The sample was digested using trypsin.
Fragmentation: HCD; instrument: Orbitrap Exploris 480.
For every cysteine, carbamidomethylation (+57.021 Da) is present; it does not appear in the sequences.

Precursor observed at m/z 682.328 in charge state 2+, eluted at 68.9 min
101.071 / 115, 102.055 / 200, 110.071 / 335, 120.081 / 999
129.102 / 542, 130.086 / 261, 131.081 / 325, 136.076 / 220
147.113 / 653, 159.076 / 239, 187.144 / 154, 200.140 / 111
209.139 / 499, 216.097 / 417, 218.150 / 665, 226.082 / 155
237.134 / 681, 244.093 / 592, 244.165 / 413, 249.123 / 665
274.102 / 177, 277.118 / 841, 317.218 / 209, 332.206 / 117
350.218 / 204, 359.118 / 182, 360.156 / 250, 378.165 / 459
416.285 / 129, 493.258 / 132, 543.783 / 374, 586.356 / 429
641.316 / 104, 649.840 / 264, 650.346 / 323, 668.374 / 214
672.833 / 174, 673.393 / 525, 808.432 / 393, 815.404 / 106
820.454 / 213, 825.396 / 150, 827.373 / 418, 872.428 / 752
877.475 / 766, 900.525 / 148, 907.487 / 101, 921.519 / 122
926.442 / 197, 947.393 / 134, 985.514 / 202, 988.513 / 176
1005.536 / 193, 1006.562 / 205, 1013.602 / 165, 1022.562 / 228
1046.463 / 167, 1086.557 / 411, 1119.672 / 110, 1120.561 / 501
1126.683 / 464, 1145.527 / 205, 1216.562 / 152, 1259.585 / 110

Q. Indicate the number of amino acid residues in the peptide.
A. It has 13 residues.

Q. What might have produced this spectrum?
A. NEDQGFSPASLAK - confident, 99%

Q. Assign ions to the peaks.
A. {"101.071": "imm. Q", "102.055": "imm. E", "120.081": "imm. F", "129.102": "y1-H2O", "130.086": "y1-NH3", "147.113": "y1", "200.140": "y2-H2O", "216.097": "a2", "218.150": "y2", "226.082": "b2-H2O", "244.093": "b2", "359.118": "b3", "586.356": "y6", "673.393": "y7", "820.454": "y8", "877.475": "y9", "988.513": "y10-NH3", "1005.536": "y10", "1120.561": "y11"}
Probable second peptide in the scan: HVIIGSNSVVLPK [z=2] - b2 237.134, y2 244.165, b3 350.218, b8 808.432, b10 1006.562, y10 1013.602, y11 1126.683